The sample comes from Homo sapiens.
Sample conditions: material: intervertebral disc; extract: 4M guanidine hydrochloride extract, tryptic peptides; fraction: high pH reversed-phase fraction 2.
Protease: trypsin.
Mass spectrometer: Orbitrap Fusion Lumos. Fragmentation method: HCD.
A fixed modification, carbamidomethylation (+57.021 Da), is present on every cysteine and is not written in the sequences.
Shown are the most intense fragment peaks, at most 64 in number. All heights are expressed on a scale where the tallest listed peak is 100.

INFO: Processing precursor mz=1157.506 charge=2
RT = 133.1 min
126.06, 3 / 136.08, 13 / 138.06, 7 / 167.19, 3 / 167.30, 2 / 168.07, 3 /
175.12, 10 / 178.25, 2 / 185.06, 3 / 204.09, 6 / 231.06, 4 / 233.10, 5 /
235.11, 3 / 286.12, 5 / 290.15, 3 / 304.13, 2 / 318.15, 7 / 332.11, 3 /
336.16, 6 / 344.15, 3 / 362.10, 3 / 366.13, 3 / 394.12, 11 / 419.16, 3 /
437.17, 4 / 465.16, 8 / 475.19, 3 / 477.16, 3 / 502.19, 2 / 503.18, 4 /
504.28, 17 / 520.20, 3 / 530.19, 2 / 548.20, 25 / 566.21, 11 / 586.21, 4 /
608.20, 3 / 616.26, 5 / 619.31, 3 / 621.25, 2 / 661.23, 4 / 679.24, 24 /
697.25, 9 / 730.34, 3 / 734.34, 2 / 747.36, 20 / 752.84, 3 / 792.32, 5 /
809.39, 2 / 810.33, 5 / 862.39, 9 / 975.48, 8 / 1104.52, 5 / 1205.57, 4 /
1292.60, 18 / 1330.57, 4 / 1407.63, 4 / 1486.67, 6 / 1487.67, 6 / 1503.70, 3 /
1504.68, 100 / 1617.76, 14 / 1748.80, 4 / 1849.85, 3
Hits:
1. N[+0.9840]DYATMLPDSTEIDQDTIN[+0.9840]R, 0.99
Mods: deamidation on N1 and deamidation on N19; Theoretical neutral mass: 2312.9955 Da; Explained intensity: 82%; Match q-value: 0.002; Protein match: Collagen alpha-2(VI) chain (COL6A2, P12110); Residues: 214-233; Order taken from the database: N1-D2, T17-I18
Ions assigned:
136.08	immonium Y
175.12	y_1
231.06	b_2
233.10	int. TM
235.11	int. YA
286.12	int. ATM-H2O
290.15	y_2
304.13	int. ATM
318.15	int. YAT-H2O
336.16	int. YAT
366.13	a_3
394.12	b_3
437.17	a_4
465.16	b_4
504.28	y_4
548.20	b_5-H2O
566.21	b_5
619.31	y_5
679.24	b_6-H2O
697.25	b_6
730.34	y_6-NH3
747.36	y_6
752.84	y_13^2
792.32	b_7-H2O
809.39	y_14^2
810.33	b_7
862.39	y_7
975.48	y_8
1104.52	y_9
1205.57	y_10
1292.60	y_11
1407.63	y_12
1486.67	y_13-H2O
1487.67	y_13-H2O+i
1504.68	y_13
1617.76	y_14
1748.80	y_15
1849.85	y_16